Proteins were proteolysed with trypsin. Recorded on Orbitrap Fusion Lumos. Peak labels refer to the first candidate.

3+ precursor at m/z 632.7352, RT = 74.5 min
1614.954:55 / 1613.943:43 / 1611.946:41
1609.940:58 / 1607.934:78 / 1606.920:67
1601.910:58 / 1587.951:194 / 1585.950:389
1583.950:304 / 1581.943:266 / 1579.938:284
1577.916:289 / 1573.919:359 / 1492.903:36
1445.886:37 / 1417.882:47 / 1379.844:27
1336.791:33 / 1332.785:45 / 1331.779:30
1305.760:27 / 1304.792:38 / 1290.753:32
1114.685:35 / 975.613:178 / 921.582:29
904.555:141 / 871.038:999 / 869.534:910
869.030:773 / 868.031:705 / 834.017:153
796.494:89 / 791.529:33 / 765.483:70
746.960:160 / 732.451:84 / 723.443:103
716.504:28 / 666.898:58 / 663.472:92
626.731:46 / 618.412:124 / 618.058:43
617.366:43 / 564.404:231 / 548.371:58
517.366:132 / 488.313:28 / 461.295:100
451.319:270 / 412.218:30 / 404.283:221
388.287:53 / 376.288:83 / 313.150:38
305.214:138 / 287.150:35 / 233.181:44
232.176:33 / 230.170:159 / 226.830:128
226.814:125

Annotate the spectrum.
* 451.319 = y1
* 564.404 = y2
* 663.472 = y3
* 791.529 = y4
* 975.613 = y6
* 488.313 = y6^2
* 1492.903 = y10
* 746.960 = y10^2
* 404.283 = b1
* 517.366 = b2
* 618.412 = b3
* 765.483 = b4
* 921.582 = b5
* 461.295 = b5^2
* 617.366 = b8^2
* 1332.785 = b9
* 666.898 = b9^2
* 1445.886 = b10
* 723.443 = b10^2
* 1114.685 = y7-NH3
* 904.555 = b5-NH3
* 376.288 = a1
* 1304.792 = a9
* 1417.882 = a10
* 626.731 = prec-H2O^3
* 313.150 = internal PSQ
* 412.218 = internal PSQV
* 305.214 = tag ion

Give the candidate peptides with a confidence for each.
[TMTpro]-VLTFRPSQVLK[TMTpro] (near certain)

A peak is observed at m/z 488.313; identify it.
The identity of the m/z 488.313 peak is y6^2: the last 6 residues (PSQVLK), charge 2+.